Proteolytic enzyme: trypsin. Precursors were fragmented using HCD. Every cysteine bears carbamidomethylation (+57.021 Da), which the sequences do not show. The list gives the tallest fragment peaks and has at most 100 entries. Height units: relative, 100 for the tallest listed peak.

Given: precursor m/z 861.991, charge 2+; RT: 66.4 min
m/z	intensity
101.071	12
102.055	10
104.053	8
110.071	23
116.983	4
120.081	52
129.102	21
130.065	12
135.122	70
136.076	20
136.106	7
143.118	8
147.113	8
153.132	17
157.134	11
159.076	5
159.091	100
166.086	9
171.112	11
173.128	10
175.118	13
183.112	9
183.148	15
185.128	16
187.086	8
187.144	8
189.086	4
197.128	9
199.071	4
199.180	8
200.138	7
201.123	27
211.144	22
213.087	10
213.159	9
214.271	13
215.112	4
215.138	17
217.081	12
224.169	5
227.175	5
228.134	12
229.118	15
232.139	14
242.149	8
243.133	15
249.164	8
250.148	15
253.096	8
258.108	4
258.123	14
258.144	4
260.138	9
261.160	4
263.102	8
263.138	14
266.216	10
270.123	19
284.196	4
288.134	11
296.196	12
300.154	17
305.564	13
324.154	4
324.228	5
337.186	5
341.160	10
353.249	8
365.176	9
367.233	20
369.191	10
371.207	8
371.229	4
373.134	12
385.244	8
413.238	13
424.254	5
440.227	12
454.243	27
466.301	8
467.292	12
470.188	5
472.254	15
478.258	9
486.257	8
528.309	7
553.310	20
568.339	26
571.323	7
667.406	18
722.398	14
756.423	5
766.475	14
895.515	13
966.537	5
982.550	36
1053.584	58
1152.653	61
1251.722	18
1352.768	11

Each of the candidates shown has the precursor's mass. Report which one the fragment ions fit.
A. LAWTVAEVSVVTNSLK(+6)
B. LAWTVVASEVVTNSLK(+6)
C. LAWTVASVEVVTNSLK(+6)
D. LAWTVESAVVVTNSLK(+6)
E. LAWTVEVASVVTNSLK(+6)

Best fit: B

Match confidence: 99%
Fragment assignments: y(1) = 153.132, y(2) = 266.216, y(3) = 353.249, y(4) = 467.292, y(5) = 568.339, y(6) = 667.406, y(7) = 766.475, y(8) = 895.515, y(9) = 982.550, y(10) = 1053.584, y(11) = 1152.653, y(12) = 1251.722, y(13) = 1352.768, b(2) = 185.128, b(3) = 371.207, b(4) = 472.254, b(5) = 571.323, y(1)-H2O = 135.122, y(1)-NH3 = 136.106, b(4)-H2O = 454.243, b(5)-H2O = 553.310, a(2) = 157.134, int(VAS) = 258.144, int(TVVA) = 371.229, immonium E = 102.055, immonium W = 159.091